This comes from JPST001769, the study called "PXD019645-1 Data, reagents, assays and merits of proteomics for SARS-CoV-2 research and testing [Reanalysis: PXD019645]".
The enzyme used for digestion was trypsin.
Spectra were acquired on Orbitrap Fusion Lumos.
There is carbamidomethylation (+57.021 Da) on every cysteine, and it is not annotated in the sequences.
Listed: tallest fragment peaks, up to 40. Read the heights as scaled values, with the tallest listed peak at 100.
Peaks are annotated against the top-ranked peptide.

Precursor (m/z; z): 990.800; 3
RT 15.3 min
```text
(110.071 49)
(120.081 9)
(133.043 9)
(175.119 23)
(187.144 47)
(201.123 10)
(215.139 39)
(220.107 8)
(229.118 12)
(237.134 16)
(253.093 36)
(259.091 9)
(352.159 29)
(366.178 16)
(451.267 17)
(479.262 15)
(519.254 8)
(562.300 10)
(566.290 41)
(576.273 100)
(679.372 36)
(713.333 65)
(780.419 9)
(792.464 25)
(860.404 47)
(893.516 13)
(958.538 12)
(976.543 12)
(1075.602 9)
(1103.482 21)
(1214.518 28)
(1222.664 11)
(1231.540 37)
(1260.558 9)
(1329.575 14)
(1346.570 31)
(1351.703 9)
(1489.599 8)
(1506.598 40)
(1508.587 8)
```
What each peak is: 576.273 is y5; 713.333 is y6; 110.071 is imm H; 860.404 is y7; 187.144 is a2; 566.290 is b5; 1506.598 is y12; 215.139 is b2; 1231.540 is y10; 679.372 is b6; 253.093 is internal HD; 1346.570 is y11; 352.159 is internal VHD; 1214.518 is y10-NH3; 792.464 is b7; 175.119 is y1; 1103.482 is y9; 451.267 is b4; 237.134 is internal VH; 366.178 is internal HDL; 479.262 is internal HDLL; 893.516 is b8; 229.118 is internal DL; 976.543 is b9-H2O; 1222.664 is b11; 201.123 is internal TV; 259.091 is internal EE; 1075.602 is b10-H2O; 1351.703 is b12; 120.081 is imm F; 1260.558 is y21++; 133.043 is imm C(cam); 519.254 is y4; 1489.599 is y12-NH3
Candidate peptides:
1. TIVHDLLTTVEELCDQNEFHGSQER - very high, 99%
Mods: only the fixed ones
Formula: C125H196N36O46S
Explained intensity: 94%
Order taken from the database: T1-I2, V3-H4, T9-E11, N17-E18, S22-E24